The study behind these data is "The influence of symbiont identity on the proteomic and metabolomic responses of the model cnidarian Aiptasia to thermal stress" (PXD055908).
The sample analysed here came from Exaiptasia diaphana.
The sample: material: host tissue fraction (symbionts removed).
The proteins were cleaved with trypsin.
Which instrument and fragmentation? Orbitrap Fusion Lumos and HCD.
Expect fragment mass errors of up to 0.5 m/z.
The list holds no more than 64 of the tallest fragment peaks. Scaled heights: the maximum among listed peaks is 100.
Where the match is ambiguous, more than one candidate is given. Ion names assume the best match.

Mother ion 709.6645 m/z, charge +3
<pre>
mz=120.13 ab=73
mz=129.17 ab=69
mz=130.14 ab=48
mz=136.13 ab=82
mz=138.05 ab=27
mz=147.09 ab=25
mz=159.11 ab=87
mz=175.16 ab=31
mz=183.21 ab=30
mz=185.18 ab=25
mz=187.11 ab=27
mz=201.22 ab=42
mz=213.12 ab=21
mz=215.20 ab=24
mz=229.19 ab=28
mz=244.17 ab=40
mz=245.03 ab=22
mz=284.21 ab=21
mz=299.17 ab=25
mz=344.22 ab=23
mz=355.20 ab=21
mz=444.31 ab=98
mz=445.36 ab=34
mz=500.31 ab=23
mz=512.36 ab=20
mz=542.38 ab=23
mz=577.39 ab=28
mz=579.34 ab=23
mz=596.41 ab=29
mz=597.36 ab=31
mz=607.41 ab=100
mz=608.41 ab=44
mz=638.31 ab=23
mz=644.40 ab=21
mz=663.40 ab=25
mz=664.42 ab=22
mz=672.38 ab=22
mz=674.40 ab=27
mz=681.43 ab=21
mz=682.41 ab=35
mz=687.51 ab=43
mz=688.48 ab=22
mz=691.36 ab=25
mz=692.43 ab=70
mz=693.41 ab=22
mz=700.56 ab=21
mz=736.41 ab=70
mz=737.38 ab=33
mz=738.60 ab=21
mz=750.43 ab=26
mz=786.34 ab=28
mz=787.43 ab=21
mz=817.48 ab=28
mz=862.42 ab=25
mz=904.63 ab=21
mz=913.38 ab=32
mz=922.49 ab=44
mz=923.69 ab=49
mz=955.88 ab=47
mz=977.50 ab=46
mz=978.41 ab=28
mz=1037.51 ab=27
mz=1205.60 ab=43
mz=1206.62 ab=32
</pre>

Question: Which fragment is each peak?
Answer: {"175.16": "y1 +R", "444.31": "y4 +PAT", "607.41": "y5 +Y", "736.41": "y6 +E", "922.49": "y7 +W", "1037.51": "y8 +D", "577.39": "b4", "692.43": "b5 +D", "862.42": "b7 +GL", "977.50": "b8 +D", "1205.60": "b10 +LD", "674.40": "b5-H2O", "687.51": "b11-H2O++", "120.13": "imm(F)", "136.13": "imm(Y)", "159.11": "imm(W)", "445.36": "y4 isotope", "608.41": "y5 isotope", "693.41": "b5 isotope", "737.38": "y6 isotope", "978.41": "b8 isotope", "1206.62": "b10 isotope"}

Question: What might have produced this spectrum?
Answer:
1. KWDFDGLDLDWEYPATR	firm, 99%

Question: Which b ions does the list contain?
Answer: b4, b5, b7, b8 and b10.

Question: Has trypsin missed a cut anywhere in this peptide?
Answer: Missed cleavages: 1; C-terminal to K1.

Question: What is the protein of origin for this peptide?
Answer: GH18 domain-containing protein (A0A913YJQ2), residues 616 to 632.